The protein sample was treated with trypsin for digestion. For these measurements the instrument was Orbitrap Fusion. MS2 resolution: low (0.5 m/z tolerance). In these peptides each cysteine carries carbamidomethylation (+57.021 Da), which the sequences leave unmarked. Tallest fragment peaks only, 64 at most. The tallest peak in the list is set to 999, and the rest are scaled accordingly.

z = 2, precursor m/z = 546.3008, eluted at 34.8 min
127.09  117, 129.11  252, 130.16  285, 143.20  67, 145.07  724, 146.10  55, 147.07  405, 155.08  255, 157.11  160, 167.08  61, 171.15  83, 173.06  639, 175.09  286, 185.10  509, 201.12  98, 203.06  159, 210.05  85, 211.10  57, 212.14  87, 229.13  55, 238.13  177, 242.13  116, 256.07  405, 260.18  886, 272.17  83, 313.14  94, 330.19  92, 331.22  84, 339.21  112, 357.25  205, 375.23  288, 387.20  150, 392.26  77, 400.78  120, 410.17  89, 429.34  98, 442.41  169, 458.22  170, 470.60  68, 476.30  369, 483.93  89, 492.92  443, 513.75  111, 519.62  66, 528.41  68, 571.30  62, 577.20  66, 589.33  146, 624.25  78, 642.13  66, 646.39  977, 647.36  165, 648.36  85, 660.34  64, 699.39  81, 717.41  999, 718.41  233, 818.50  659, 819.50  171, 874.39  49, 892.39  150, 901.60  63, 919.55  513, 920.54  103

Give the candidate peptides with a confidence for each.
ATTTAGLTDLK (confidence 99%)

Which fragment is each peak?
y(7)+ at 717.41, y(6)+ at 646.39, y(2)+ at 260.18, a(2)+ at 145.07, y(8)+ at 818.50, b(2)+ at 173.06, y(9)+ at 919.55, b(3)-H2O+ at 256.07, y(1)+ at 147.07, y(4)+ at 476.30, b(4)+ or y(3)+ at 375.23, b(2)-H2O+ at 155.08, y(1)-H2O+ at 129.11, y(7)+ isotope at 718.41, y(3)-H2O+ or b(4)-H2O+ at 357.25, y(8)+ isotope at 819.50, y(6)+ isotope at 647.36, y(5)+ at 589.33, y(2)-H2O+ at 242.13, y(9)+ isotope at 920.54, b(8)-H2O+ or y(7)-H2O+ at 699.39, y(9)-H2O+ at 901.60, y(5)-H2O+ at 571.30

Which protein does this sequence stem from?
Beta sliding clamp (dnaN, A0QND6), residues 2 to 12.

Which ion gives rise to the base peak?
The peak at m/z 717.41 is the ion y(7)+, which here means the last 7 residues (AGLTDLK), charge 1+.

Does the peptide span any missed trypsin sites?
No missed sites.